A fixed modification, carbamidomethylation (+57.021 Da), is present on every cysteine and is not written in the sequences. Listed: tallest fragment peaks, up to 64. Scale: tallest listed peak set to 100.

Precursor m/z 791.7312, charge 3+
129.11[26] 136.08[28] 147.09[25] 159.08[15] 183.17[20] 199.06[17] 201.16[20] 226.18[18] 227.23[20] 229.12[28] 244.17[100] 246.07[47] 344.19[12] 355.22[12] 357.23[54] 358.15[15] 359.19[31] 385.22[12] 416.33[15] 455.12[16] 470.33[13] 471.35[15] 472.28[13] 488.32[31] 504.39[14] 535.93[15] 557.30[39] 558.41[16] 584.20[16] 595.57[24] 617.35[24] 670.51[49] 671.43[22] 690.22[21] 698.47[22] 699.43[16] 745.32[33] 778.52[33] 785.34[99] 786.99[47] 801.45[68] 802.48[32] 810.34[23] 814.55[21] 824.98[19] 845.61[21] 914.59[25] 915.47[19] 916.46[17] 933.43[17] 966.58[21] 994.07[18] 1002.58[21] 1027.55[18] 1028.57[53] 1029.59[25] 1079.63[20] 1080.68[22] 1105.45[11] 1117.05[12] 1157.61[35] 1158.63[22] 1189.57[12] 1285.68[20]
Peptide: MNLEEQSQQQENLMLSILPK, probability 0.99
Matched intensity: 55%
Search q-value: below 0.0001
Protein's organism: Mus musculus
Precursor neutral mass: 2372.172 Da
Matched peaks: 147.09 (y1); 244.17 (y2); 357.23 (y3); 470.33 (y4); 557.30 (y5); 670.51 (y6); 801.45 (y7); 914.59 (y8); 1028.57 (y9); 1157.61 (y10); 1285.68 (y11); 246.07 (b2); 359.19 (b3); 488.32 (b4); 617.35 (b5); 745.32 (b6); 786.99 (b13++); 129.11 (y1-H2O); 226.18 (y2-H2O); 698.47 (y12-H2O++); 229.12 (b2-NH3); 358.15 (y3 isotope); 558.41 (y5 isotope); 671.43 (y6 isotope); 802.48 (y7 isotope); 1029.59 (y9 isotope); 1158.63 (y10 isotope)

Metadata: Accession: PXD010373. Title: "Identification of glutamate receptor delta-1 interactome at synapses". The sample analysed here came from Mus musculus. Sample details: strain: Swiss; material: brain synaptic membrane fraction; time: postnatal day 15; extract: immunoprecipitation, on-bead tryptic digest. Proteins were subjected to digestion with trypsin. Acquisition details: instrument Orbitrap Fusion Lumos, fragmentation HCD. Fragment masses are of low resolution, good to about 0.5 m/z.